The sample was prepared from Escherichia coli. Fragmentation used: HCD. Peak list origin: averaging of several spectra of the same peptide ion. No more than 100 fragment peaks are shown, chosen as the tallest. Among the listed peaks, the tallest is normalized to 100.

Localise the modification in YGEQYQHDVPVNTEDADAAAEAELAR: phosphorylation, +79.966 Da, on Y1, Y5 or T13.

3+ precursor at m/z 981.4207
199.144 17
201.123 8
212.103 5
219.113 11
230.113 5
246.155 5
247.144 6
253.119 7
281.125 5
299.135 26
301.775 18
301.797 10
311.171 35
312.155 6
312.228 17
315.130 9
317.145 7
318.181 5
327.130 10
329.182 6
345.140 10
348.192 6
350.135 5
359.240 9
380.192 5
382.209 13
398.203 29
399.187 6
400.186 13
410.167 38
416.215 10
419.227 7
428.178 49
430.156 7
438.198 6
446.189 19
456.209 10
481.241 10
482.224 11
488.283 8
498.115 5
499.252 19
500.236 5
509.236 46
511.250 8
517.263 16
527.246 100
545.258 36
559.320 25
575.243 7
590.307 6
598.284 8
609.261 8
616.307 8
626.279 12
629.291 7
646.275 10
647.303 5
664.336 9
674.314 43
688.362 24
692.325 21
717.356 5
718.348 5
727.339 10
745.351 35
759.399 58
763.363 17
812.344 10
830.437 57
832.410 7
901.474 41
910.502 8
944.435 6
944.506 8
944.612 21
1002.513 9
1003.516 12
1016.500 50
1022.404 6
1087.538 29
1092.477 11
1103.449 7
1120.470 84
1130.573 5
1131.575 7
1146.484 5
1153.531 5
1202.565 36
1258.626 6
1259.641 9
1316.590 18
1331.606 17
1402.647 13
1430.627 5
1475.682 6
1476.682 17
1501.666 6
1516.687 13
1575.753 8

The modification is assigned to T13: YGEQYQHDVPVNT(+79.97)EDADAAAEAELAR. Evidence: b_10(2+) at 609.261, b_9 at 1120.470 and b_11 at 1316.590. Fits T13. Does not fit Y5. b_10(2+) at 609.261, b_9 at 1120.470 and b_11 at 1316.590: consistent with T13, not with Y1.

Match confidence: secure
Annotated peaks: 246.155: y_2, 311.171: internal PVN, 312.155: internal DVP, 315.130: internal GEQ, 350.135: b_3, 359.240: y_3, 488.283: y_4, 500.236: y_10-NH3(2+), 559.320: y_5, 609.261: b_10(2+), 688.362: y_6, 759.399: y_7, 830.437: y_8, 901.474: y_9, 1016.500: y_10, 1087.538: y_11, 1092.477: a_9, 1103.449: b_9-NH3, 1120.470: b_9, 1202.565: y_12, 1316.590: b_11, 1331.606: y_13, 1402.647: a_12, 1430.627: b_12